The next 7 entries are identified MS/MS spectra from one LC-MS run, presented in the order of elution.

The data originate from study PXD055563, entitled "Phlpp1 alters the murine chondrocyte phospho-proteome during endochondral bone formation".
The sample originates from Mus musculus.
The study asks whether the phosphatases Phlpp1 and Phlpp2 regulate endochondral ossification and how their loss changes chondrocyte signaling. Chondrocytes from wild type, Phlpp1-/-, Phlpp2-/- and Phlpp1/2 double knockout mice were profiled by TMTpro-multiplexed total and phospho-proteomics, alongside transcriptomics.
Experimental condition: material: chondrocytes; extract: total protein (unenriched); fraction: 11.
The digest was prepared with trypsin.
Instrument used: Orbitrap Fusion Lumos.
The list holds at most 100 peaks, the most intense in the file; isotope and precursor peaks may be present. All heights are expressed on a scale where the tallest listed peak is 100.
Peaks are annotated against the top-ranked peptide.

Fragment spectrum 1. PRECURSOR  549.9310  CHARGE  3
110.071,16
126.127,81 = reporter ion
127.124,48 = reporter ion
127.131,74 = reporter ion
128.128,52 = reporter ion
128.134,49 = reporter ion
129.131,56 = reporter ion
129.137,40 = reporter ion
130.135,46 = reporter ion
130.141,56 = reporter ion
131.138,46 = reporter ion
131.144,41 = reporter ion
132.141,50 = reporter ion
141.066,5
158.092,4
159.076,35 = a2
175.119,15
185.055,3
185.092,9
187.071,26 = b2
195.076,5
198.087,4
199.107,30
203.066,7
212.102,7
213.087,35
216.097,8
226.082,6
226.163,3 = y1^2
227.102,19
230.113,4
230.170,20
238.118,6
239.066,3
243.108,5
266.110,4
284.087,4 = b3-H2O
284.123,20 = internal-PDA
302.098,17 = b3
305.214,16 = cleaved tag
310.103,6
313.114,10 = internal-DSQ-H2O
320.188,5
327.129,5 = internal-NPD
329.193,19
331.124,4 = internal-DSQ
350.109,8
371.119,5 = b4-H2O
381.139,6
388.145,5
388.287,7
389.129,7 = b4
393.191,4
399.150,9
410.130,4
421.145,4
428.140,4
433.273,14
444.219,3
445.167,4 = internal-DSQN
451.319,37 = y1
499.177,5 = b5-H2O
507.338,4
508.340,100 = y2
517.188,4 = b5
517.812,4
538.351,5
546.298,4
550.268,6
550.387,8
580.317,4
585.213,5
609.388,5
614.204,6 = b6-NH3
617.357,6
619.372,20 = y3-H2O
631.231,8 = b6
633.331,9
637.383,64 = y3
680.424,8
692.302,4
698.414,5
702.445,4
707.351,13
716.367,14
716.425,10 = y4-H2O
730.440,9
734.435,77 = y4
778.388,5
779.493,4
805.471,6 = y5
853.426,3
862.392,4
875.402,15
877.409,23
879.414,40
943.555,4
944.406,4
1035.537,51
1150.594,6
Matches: {"DADSQNPDAPEGK[TMTpro]": "99%"}
Protein match: Coatomer subunit alpha (Copa, Q8CIE6) | Protein positions: 399-411 | Precursor neutral mass: 1646.771 Da | Stretches of unproven order: D1-A2, P7-D8

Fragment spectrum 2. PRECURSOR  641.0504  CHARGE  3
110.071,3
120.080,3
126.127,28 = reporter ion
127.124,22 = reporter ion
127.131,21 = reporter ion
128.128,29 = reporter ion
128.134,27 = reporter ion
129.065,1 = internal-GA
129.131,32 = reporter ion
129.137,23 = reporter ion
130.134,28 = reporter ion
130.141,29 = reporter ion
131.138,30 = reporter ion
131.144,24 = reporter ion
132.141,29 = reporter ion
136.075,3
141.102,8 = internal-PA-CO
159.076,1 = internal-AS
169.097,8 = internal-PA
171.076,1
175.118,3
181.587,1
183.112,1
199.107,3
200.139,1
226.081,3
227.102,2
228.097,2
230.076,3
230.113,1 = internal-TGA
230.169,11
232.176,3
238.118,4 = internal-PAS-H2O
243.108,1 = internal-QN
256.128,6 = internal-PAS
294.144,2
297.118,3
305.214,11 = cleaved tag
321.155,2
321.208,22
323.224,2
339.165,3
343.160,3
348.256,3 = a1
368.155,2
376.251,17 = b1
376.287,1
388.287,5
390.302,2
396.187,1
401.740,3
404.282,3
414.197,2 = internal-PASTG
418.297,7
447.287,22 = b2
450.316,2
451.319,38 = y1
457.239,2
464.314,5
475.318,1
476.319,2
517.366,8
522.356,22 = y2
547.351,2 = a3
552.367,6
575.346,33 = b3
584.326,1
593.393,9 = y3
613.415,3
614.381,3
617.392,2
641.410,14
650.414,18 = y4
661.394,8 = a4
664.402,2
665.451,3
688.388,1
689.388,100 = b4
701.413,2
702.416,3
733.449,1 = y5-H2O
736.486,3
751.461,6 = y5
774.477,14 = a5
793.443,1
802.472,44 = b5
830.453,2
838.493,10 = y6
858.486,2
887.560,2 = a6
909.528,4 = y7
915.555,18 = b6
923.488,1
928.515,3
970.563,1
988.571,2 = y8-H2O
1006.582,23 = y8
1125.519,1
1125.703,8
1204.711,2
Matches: {"[TMTpro]-AAQNIIPASTGAAK[TMTpro]": "99%"}
Precursor neutral mass: 1920.129 Da | Peptide ends: one end was not made by the enzyme | Stretches of unproven order: none

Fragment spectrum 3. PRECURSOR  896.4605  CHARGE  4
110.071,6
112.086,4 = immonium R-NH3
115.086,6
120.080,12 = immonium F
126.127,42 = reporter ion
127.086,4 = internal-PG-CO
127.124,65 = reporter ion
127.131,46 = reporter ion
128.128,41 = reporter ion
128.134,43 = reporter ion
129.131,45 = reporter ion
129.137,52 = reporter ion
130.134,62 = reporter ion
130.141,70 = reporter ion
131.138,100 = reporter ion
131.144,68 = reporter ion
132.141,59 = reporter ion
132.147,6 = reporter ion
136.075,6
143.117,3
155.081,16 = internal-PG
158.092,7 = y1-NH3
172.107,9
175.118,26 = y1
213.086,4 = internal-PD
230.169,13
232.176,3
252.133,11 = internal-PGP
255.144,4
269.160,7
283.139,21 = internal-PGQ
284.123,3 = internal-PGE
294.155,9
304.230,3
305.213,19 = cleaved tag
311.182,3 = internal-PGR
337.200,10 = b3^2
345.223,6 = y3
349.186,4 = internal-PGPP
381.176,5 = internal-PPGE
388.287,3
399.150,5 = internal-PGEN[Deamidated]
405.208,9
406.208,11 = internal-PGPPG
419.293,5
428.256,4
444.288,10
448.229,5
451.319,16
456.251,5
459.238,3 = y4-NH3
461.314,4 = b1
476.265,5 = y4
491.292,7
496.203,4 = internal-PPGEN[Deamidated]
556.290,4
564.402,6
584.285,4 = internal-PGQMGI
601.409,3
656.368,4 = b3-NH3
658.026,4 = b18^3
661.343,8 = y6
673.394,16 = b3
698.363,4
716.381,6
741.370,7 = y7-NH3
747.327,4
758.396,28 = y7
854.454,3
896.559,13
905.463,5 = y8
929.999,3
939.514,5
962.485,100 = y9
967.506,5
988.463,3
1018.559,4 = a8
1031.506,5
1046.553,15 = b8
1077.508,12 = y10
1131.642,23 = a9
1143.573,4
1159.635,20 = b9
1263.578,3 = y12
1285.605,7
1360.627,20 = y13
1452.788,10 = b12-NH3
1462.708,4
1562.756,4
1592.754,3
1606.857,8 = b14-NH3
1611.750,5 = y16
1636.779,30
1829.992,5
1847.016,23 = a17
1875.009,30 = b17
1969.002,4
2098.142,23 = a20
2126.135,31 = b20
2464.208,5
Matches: {"[TMTpro]-RPDTGASGLPGRPGPPGPPGPPGEN[Deamidated]GFPGQMGIR": "99%"}
Protein match: Collagen alpha-1(IX) chain (Col9a1, Q05722) | Protein positions: 783-816 | Precursor neutral mass: 3581.813 Da | Stretches of unproven order: P2-D3, T4-G8, P10-G17, P19-G20, G23-E24, G29-Q30, G32-I33

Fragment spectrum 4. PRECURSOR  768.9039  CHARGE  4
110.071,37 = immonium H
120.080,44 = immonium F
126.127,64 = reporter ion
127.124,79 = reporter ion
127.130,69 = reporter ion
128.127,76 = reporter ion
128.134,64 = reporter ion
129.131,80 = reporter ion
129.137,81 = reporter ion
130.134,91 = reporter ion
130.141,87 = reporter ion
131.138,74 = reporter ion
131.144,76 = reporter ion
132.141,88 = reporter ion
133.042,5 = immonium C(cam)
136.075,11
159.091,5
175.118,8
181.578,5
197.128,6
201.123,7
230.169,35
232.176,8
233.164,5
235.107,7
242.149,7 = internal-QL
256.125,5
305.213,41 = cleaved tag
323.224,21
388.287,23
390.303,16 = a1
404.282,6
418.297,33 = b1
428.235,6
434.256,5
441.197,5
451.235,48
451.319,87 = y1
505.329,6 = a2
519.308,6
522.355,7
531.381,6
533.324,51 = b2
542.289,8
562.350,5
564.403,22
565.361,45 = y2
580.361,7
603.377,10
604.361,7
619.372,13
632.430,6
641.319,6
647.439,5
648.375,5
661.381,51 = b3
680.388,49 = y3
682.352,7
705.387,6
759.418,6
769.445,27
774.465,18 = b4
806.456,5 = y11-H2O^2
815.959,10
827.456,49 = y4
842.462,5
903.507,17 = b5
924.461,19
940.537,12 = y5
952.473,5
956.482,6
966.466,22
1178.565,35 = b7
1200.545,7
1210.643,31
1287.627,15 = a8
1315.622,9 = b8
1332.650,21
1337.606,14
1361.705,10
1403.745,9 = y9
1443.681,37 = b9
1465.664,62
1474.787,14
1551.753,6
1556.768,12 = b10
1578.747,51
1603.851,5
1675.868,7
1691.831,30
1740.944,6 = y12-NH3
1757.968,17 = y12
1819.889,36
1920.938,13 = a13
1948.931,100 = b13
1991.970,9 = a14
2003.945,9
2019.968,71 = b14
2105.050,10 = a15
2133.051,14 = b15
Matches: {"[TMTpro]-IDQLEC[Carbamidomethyl]DHQLIQEALIFDNK[TMTpro] and a sodium ion in place of a proton (+21.982 Da), position not fixed by the fragments": "90%"}
Protein match: Alpha-actinin-1 (Actn1, Q7TPR4) | Protein positions: 685-704 | Precursor neutral mass: 3071.586 Da

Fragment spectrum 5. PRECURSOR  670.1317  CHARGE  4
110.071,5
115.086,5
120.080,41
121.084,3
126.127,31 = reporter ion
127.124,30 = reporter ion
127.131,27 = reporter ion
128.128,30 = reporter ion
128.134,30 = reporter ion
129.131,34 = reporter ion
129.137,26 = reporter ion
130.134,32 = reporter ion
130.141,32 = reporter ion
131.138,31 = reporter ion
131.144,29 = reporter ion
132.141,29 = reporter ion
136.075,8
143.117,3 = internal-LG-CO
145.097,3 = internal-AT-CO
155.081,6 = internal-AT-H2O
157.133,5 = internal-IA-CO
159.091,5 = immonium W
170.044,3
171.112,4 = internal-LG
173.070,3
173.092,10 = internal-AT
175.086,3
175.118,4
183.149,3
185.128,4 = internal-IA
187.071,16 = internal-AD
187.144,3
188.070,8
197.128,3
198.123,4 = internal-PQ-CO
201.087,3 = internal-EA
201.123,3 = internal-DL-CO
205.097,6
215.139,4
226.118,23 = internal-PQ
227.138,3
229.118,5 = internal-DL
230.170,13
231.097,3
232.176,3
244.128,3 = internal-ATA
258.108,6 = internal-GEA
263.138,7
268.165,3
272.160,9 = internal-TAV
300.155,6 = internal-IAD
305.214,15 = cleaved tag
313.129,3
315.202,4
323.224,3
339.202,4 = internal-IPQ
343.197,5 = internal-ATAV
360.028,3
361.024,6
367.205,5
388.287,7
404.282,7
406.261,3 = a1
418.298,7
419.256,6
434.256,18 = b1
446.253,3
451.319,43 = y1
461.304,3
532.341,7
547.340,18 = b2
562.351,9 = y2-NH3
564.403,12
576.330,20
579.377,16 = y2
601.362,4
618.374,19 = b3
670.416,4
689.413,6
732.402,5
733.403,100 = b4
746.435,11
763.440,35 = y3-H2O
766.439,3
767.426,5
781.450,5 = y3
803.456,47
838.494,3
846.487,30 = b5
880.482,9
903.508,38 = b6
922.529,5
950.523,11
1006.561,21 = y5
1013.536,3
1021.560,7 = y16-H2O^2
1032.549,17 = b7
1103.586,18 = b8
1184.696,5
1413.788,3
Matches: {"[TMTpro]-EIADLGEALATAVIPQW[Oxidation]QK[TMTpro]": "90%"}
Protein match: Alanine--tRNA ligase, cytoplasmic (Aars1, Q8BGQ7) | Protein positions: 794-812 | Precursor neutral mass: 2676.498 Da | Stretches of unproven order: L9-I14, P15-Q16

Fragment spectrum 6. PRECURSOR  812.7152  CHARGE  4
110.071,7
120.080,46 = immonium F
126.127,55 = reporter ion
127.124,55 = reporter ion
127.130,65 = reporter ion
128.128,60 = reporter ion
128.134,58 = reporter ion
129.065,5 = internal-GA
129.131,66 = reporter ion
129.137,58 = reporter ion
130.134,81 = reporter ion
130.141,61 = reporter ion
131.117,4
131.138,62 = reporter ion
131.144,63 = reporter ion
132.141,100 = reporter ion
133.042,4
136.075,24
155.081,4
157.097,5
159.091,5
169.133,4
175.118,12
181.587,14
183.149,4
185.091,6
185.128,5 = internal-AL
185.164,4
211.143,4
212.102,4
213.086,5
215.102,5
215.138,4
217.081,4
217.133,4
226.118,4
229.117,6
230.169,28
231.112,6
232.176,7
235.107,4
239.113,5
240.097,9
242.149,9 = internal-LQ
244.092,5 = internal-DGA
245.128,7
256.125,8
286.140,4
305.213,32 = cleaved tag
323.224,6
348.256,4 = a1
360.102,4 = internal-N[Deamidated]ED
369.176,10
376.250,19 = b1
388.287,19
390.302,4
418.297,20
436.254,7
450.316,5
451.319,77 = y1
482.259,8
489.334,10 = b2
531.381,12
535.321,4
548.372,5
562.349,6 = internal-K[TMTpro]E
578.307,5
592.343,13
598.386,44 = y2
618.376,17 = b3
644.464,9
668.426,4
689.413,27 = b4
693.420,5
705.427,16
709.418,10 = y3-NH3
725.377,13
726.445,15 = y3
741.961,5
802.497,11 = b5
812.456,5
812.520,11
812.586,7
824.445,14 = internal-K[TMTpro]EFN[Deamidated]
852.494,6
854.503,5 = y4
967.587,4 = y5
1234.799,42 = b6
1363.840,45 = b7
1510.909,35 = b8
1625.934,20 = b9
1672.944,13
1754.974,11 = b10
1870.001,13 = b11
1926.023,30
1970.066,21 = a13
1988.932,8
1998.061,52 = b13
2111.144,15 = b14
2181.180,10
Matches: {"[TMTpro]-AIEALK[TMTpro]EFN[Deamidated]EDGALAVLQQFK[TMTpro]": "98%"}
Protein match: Heterogeneous nuclear ribonucleoprotein Q (Syncrip, Q7TMK9) | Protein positions: 61-81 | Precursor neutral mass: 3246.832 Da | Stretches of unproven order: G12-A13, A15-V16

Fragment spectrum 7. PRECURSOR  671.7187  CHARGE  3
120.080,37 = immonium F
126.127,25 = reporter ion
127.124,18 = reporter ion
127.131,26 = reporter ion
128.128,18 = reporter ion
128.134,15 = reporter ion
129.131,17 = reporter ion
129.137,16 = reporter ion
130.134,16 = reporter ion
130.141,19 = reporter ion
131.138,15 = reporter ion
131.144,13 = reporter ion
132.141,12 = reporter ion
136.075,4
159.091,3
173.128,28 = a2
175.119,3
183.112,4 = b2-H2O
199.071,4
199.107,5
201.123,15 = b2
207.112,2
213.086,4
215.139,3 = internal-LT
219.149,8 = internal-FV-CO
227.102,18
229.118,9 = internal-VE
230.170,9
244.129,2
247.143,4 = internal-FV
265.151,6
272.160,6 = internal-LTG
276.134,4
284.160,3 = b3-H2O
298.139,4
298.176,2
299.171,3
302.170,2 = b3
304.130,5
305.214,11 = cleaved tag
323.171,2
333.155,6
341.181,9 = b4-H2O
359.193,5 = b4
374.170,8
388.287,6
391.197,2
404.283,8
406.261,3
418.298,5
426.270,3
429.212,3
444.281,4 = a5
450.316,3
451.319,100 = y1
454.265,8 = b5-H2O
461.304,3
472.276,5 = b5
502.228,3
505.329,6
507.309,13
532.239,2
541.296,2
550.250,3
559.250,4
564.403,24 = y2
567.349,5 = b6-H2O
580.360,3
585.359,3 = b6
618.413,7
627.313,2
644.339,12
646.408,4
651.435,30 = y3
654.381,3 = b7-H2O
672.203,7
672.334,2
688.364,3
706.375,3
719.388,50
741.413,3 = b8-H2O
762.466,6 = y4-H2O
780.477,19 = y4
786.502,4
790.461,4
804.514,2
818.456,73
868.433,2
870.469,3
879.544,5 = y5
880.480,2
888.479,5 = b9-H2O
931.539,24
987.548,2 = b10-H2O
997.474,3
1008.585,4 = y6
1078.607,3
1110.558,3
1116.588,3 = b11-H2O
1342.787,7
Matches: {"SLTGLLSSFVEVESIK[TMTpro]": "99%"}
Protein match: E3 ubiquitin-protein ligase UBR4 (Ubr4, A2AN08) | Protein positions: 4237-4252 | Precursor neutral mass: 2012.134 Da | Stretches of unproven order: S1-L2, S7-V10